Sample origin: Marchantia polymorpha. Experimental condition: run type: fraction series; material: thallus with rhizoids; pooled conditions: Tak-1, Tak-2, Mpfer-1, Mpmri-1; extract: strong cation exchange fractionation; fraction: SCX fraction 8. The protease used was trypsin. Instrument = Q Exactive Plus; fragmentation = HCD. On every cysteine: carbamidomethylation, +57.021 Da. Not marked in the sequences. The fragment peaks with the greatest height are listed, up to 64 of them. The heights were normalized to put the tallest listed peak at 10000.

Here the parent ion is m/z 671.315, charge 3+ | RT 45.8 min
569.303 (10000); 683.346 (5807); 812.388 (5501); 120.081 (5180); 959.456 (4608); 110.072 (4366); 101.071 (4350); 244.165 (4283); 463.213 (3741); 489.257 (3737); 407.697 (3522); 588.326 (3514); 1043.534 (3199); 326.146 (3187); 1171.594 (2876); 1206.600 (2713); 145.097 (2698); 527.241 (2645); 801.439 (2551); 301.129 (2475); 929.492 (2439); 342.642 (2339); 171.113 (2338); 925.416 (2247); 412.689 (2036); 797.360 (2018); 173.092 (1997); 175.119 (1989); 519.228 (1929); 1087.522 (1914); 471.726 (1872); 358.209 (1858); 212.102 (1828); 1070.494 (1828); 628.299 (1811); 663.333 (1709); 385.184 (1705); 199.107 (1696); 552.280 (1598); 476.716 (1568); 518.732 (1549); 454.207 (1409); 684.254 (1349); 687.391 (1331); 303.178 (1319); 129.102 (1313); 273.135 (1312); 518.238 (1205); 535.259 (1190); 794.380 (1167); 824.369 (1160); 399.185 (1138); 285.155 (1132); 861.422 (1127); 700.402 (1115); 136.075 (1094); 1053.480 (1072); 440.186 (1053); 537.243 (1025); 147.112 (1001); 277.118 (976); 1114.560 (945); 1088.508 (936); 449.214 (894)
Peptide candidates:
1) TPNSHM(ox)LQQFENPNNPK, 99%
Modifications: oxidation on M6
Elemental formula: C85H130N26O29S
Bond coverage: 12 of 16
Protein match: Tryptophan synthase beta chain-like PALP domain-containing protein (AXG93_2543s1100, A0A176VML6)
Position in protein: 198-214
Measured neutral mass: 2010.923 Da
Fragment assignments:
569.303 (10000) <y5>; 683.346 (5807) <y6>; 812.388 (5501) <y7>; 120.081 (5180) <immonium F>; 959.456 (4608) <y8>; 110.072 (4366) <immonium H>; 101.071 (4350) <immonium Q>; 244.165 (4283) <y2>; 463.213 (3741) <b8 2+>; 489.257 (3737) <n/a>; 407.697 (3522) <n/a>; 588.326 (3514) <n/a>; 1043.534 (3199) <n/a>; 326.146 (3187) <internal NPN>; 1171.594 (2876) <n/a>; 1206.600 (2713) <n/a>; 145.097 (2698) <n/a>; 527.241 (2645) <b9 2+>; 801.439 (2551) <n/a>; 301.129 (2475) <n/a>; 929.492 (2439) <n/a>; 342.642 (2339) <b6 2+>; 171.113 (2338) <a2>; 925.416 (2247) <b8>; 412.689 (2036) <n/a>; 797.360 (2018) <b7>; 173.092 (1997) <n/a>; 175.119 (1989) <n/a>; 519.228 (1929) <b5-H2O>; 1087.522 (1914) <y9>; 471.726 (1872) <n/a>; 358.209 (1858) <y3>; 212.102 (1828) <internal PN>; 1070.494 (1828) <y9-NH3>; 628.299 (1811) <n/a>; 663.333 (1709) <n/a>; 385.184 (1705) <n/a>; 199.107 (1696) <b2>; 552.280 (1598) <y5-NH3>; 476.716 (1568) <n/a>; 518.732 (1549) <b9-NH3 2+>; 454.207 (1409) <b8-H2O 2+>; 684.254 (1349) <n/a>; 687.391 (1331) <n/a>; 303.178 (1319) <n/a>; 129.102 (1313) <y1-H2O>; 273.135 (1312) <n/a>; 518.238 (1205) <b9-H2O 2+>; 535.259 (1190) <y9-H2O 2+>; 794.380 (1167) <y7-H2O>; 824.369 (1160) <n/a>; 399.185 (1138) <b7 2+>; 285.155 (1132) <y5 2+>; 861.422 (1127) <b8-CH4SO>; 700.402 (1115) <n/a>; 136.075 (1094) <n/a>; 1053.480 (1072) <b9>; 440.186 (1053) <internal NPNN>; 537.243 (1025) <b5>; 147.112 (1001) <y1>; 277.118 (976) <internal FE>; 1114.560 (945) <n/a>; 1088.508 (936) <n/a>; 449.214 (894) <n/a>